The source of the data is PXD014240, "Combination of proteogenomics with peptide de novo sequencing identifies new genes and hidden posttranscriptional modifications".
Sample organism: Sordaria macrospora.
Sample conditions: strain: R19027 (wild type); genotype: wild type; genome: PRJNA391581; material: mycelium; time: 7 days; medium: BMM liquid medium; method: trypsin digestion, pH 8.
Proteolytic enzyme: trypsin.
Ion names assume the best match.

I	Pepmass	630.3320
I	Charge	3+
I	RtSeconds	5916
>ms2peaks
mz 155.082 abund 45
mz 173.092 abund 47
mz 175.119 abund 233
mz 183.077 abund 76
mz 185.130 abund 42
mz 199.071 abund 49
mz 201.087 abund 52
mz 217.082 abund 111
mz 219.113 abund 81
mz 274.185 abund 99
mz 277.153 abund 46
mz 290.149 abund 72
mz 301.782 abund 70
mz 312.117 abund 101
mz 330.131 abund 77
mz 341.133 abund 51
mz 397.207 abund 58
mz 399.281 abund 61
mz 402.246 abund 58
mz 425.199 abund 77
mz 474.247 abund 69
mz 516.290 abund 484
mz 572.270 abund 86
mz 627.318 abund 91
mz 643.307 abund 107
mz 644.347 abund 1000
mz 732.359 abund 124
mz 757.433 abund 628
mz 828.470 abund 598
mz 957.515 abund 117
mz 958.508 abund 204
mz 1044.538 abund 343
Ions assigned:
175.119: y1 +R
274.185: y2 +V
402.246: y3 +Q
516.290: y4 +N
644.347: y5 +Q
757.433: y6 +L
828.470: y7 +A
957.515: y8 +E
1044.538: y9 +S
201.087: b2 +EA
330.131: b3 +E
732.359: b7
627.318: y5-NH3
183.077: b2-H2O
312.117: b3-H2O
425.199: b4-H2O
572.270: b5-H2O
643.307: b6-H2O
173.092: a2
185.130: internal AL
199.071: internal SE-H2O
217.082: internal SE
219.113: internal FA
290.149: internal FAA
Candidate sequences:
#1 EAELFAALSEALQNQVR: near certain
Molecular formula: C82H133N23O28 | Mass error: +2.7 ppm | Matched intensity: 89% | Species: Sordaria macrospora | Neutral mass: 1887.974 Da